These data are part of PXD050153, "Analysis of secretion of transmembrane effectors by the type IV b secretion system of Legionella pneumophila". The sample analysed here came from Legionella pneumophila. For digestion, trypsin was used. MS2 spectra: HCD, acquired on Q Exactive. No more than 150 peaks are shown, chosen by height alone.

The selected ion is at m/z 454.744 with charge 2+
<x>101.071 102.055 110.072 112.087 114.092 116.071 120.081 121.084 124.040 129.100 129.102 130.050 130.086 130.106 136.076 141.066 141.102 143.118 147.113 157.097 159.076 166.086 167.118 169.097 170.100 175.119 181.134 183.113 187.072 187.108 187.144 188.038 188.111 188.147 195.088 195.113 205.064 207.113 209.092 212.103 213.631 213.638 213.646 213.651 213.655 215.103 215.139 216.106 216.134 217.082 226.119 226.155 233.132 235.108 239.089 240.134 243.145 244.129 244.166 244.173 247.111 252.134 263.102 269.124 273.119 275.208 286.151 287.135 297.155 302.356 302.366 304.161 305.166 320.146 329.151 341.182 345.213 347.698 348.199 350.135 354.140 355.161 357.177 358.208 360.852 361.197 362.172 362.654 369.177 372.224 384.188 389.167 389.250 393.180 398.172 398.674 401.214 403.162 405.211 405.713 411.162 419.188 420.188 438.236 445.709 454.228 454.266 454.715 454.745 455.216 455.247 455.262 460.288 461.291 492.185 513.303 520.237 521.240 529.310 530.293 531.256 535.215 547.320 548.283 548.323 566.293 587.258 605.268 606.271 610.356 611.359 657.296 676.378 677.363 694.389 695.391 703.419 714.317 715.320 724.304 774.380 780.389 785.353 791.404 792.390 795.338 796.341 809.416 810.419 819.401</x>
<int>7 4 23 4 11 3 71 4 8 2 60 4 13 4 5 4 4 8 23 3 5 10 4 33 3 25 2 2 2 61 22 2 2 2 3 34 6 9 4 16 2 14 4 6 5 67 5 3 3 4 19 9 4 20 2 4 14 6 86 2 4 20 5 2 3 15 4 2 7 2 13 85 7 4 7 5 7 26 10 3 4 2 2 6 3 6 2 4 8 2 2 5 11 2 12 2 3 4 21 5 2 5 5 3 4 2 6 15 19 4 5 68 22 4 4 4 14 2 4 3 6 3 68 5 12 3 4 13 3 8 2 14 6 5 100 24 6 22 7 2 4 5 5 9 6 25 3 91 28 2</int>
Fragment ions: 147.113 is y1 +K; 275.208 is y2 +K; 389.250 is y3 +N; 460.288 is y4 +A; 547.320 is y5 +S; 694.389 is y6 +F; 347.698 is y6++; 809.416 is y7 +D; 405.211 is y7++; 215.103 is b2 +VD; 362.172 is b3 +F; 520.237 is b5 +SA; 129.102 is y1-H2O; 130.086 is y1-NH3; 372.224 is y3-NH3; 529.310 is y5-H2O; 530.293 is y5-NH3; 676.378 is y6-H2O; 677.363 is y6-NH3; 791.404 is y7-H2O; 792.390 is y7-NH3; 187.108 is a2; 454.745 is precursor++; 141.066 is internal SA-H2O; 159.076 is internal SA; 207.113 is internal FS-CO; 235.108 is internal FS; 243.145 is internal NK; 263.102 is internal DF; 273.119 is internal SAN; 350.135 is internal DFS; 401.214 is internal SANK; 420.188 is internal FSAN; 120.081 is immonium F; 121.084 is immonium F isotope; 130.106 is y1-H2O isotope; 188.111 is a2 isotope; 216.106 is b2 isotope; 348.199 is y6++ isotope; 405.713 is y7++ isotope; 455.247 is precursor++ isotope; 461.291 is y4 isotope; 521.240 is b5 isotope; 548.323 is y5 isotope; 695.391 is y6 isotope; 810.419 is y7 isotope
Hits:
1) VDFSANKK, probability 99%
Chemical formula: C40H65N11O13
Monoisotopic mass: 907.4763 Da
Matched intensity: 49%
Bond coverage: 7 of 7
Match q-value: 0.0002
Cleavage: one end was not made by the enzyme